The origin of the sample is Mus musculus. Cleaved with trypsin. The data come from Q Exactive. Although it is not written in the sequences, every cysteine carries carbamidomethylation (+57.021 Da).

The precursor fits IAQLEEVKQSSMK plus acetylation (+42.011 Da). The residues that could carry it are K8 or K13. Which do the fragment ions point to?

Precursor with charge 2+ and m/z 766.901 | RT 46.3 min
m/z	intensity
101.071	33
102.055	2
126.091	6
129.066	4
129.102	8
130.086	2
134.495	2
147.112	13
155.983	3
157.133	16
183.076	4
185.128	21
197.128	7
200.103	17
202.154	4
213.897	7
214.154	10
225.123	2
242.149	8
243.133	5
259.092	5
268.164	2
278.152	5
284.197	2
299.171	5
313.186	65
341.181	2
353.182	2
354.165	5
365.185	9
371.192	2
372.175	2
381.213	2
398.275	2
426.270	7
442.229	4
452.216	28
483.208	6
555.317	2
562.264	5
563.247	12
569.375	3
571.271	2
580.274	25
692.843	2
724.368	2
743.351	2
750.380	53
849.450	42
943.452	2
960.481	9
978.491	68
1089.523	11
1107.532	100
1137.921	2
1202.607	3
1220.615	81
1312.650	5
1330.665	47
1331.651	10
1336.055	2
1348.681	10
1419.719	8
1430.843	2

The modification is on K8: IAQLEEVK[+42.0106]QSSMK. Placement on K8 fits y1 at 147.112, y4 at 452.216 and y5 at 580.274; placement on K13 does not.

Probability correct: 0.99
What each peak is: y1 at 147.11; y2 at 278.15; y3 at 365.19; y4 at 452.22; y5 at 580.27; y6 at 750.38; y7 at 849.45; y8 at 978.49; y9 at 1107.53; y10 at 1220.62; y11 at 1348.68; y12 at 1419.72; b2 at 185.13; b3 at 313.19; b4 at 426.27; b5 at 555.32; y1-H2O at 129.10; y1-NH3 at 130.09; y5-H2O at 562.26; y5-NH3 at 563.25; y8-H2O at 960.48; y9-H2O at 1089.52; y10-H2O at 1202.61; y11-H2O at 1330.67; y11-NH3 at 1331.65; a2 at 157.13; a4 at 398.28; AQ internal at 200.10; QL-CO internal at 214.15; LE-H2O internal at 225.12; QL internal at 242.15; LE internal at 243.13; EE internal at 259.09; K[+42.0106]Q internal at 299.17; QLE-H2O internal at 353.18; LEE-H2O internal at 354.17; QLE internal at 371.19; LEE internal at 372.18; AQLE internal at 442.23; immonium Q at 101.07; immonium E at 102.06; immonium K(ac)-NH3 at 126.09